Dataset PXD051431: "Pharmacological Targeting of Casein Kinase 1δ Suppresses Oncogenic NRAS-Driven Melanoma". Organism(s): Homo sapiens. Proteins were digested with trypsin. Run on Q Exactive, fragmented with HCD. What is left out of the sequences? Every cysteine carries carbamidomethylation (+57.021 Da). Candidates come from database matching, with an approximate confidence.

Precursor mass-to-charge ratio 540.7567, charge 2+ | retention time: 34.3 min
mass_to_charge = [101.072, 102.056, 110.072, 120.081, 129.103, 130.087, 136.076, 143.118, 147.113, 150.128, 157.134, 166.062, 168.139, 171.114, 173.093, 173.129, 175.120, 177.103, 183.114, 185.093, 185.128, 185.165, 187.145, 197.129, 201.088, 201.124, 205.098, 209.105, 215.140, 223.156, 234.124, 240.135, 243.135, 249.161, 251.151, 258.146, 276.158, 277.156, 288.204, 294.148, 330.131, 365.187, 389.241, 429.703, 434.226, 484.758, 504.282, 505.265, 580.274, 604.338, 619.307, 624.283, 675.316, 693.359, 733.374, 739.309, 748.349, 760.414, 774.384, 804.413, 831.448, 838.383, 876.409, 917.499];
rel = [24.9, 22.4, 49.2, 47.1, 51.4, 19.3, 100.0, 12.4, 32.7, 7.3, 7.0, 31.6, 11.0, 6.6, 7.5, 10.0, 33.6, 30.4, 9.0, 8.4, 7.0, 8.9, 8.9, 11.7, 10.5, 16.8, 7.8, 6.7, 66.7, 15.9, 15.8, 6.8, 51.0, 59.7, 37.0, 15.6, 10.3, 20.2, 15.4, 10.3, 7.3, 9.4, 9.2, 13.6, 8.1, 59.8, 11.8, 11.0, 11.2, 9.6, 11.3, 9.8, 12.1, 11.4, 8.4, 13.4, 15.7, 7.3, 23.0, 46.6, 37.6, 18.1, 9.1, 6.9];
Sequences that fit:
1. LEVN(deam)MQAM(ox)K 0.90
Modifications: deamidation on N4 and oxidation on M8
Molecular formula: C44H77N11O16S2
Precursor error: -0.3 ppm
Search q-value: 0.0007
Protein match: Myosin-10 (MYH10, P35580)
Residues: 1565-1573
Species: Homo sapiens
Measured neutral mass: 1079.499 Da
Order not fixed by the main ion series: L1-E2, M5-Q6
Ion assignments: 101.072 Imm-Q; 102.056 Imm-E; 129.103 y1-H2O; 130.087 y1-NH3; 147.113 y1; 215.140 a2; 243.135 b2; 294.148 y2; 365.187 y3; 624.283 y5; 675.316 y6-CH4SO; 739.309 y6; 774.384 y7-CH4SO; 838.383 y7